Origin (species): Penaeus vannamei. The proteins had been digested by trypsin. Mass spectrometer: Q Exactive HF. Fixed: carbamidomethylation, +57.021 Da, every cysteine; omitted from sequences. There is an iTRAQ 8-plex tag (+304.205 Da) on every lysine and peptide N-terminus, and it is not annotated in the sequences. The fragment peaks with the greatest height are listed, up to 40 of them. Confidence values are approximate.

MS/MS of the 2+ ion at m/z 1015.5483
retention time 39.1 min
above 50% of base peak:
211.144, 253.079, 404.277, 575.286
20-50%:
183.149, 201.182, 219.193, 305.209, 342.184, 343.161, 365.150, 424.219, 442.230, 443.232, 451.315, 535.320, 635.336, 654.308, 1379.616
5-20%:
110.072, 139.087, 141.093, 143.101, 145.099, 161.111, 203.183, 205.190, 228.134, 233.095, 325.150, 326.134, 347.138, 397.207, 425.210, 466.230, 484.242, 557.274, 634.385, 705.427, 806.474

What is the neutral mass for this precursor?
Evaluating 2 × (m/z − 1.00728) gives 2029.082 Da.

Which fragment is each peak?
| m/z | ion |
|---|---|
| 451.315 | y1+ |
| 404.277 | b1+ |
| 535.320 | b2+ |
| 634.385 | b3+ |
| 705.427 | b4+ |
| 806.474 | b5+ |
| 305.209 | intact tag |

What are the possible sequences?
{"VMVATPEEMESAK": 0.90}

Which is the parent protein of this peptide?
NADH dehydrogenase [ubiquinone] 1 beta subcomplex subunit 7 (C7M84_013640, A0A3R7PJ66), residues 38 to 50.

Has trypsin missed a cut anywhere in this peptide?
No.

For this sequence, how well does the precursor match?
The calculated value is m/z 1015.5415, and the resulting error is +6.7 ppm.